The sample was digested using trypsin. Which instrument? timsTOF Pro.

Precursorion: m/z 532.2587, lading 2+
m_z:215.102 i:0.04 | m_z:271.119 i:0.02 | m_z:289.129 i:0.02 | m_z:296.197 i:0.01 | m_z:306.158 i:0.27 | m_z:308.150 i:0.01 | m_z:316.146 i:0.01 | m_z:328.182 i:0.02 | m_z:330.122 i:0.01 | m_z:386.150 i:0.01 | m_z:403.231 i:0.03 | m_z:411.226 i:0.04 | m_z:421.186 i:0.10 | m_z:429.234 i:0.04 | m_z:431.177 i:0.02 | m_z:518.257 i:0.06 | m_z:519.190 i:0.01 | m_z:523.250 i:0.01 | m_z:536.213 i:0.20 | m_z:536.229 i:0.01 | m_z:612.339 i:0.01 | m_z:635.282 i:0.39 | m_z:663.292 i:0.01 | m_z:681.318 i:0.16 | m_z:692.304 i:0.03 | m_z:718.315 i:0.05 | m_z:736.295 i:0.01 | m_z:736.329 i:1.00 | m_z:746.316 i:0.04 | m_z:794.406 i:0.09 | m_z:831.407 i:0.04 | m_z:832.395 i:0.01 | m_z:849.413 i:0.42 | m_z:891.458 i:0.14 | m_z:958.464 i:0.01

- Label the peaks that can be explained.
  215.102 is b2; 306.158 is y2; 411.226 is b4-H2O; 421.186 is y3; 429.234 is b4; 431.177 is internal TVDD; 519.190 is y4-NH3; 523.250 is precursor-H2O 2+; 536.213 is y4; 635.282 is y5; 718.315 is y6-H2O; 736.329 is y6; 831.407 is y7-H2O; 849.413 is y7

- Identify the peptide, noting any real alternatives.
  DVITVDDMR
Estimated probability: 99%
Could also be: none

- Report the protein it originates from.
  Adenosylhomocysteinase (ahcY, Q9ABH0), residues 313 to 321.